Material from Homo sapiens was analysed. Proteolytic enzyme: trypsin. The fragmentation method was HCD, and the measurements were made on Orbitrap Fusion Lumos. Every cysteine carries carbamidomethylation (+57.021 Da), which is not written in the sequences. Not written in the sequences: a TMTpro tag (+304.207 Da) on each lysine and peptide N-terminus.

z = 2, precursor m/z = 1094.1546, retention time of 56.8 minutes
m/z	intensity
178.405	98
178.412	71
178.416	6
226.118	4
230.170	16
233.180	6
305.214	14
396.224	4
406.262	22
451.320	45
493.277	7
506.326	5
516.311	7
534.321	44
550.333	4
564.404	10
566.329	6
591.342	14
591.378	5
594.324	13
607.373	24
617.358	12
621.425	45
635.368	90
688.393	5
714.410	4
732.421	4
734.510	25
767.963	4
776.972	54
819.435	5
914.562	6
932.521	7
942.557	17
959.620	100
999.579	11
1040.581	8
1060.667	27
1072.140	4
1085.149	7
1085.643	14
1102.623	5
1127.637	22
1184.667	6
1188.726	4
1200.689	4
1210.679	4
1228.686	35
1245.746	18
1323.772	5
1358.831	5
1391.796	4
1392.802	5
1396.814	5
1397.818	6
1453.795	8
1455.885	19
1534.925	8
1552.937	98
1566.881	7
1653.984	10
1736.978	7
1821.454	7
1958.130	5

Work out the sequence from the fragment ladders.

The precursor at m/z 1094.1546 with charge 2+ has a neutral mass of 2186.295 Da.

y ladder from the C-terminus, baseline water + proton = 19.018:
y1 451.320: +432.302 = K(+304.21)
y2 564.404: +113.084 = L/I
y3 621.425: +57.021 = G
y4 734.510: +113.085 = L/I
y6 959.620: +225.110 = possibly P + Q
y7 1060.667: +101.047 = T
y8 1188.726: +128.059 = Q
y9 1245.746: +57.020 = G
y10 1358.831: +113.085 = L/I
y11 1455.885: +97.054 = P
y12 1552.937: +97.052 = P
y13 1653.984: +101.047 = T
MH+ exceeds the last y ion by 533.32, corresponding to possibly Q + T, after taking off the terminal +304.21

The b ions, taken from the N-terminus, build up from a proton (1.007):
b1 406.262: +405.255 = T with the terminal +304.21
b2 534.321: +128.059 = Q
b3 635.368: +101.047 = T
b4 732.421: +97.053 = P
b6 942.557: +210.136 = possibly L/I + P
b7 999.579: +57.022 = G
b8 1127.637: +128.058 = Q
b9 1228.686: +101.049 = T
b11 1453.795: +225.109 = possibly P + Q
b12 1566.881: +113.086 = L/I
b14 1736.978: +170.097 = possibly A + V, or G + L/I
How far from the last b ion to MH+ minus water? 432.31 = K(+304.21)

Reading, N- to C-terminus: TQTPPLGQT(225.109 Da)LGLK (unresolved stretches are given as masses). Each L may be isoleucine.

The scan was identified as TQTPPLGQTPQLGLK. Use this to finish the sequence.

225.109 Da is PQ, whose residues add up to 225.111.
Calculated mass 2186.292 Da; observed 2186.295 Da.

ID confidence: confident
Fragment ions:
y1 451.32
y2 564.40
y3 621.43
y4 734.51
y6 959.62
y7 1060.67
y8 1188.73
y9 1245.75
y10 1358.83
y11 1455.89
y12 1552.94
y12^2 776.97
y13 1653.98
b1 406.26
b2 534.32
b3 635.37
b4 732.42
b6 942.56
b7 999.58
b8 1127.64
b9 1228.69
b11 1453.80
b12 1566.88
b14 1736.98
y12-18 1534.93
y12-18^2 767.96
b2-18 516.31
b3-18 617.36
b4-18 714.41
b9-18 1210.68
a2 506.33
a3 607.37
a6 914.56
a9 1200.69
parent-18^2 1085.15
parent-17^2 1085.64
int. PQ 226.12
int. PLGQ 396.22
int. PPLGQ 493.28
int. PPLGQT 594.32
cleaved tag 305.21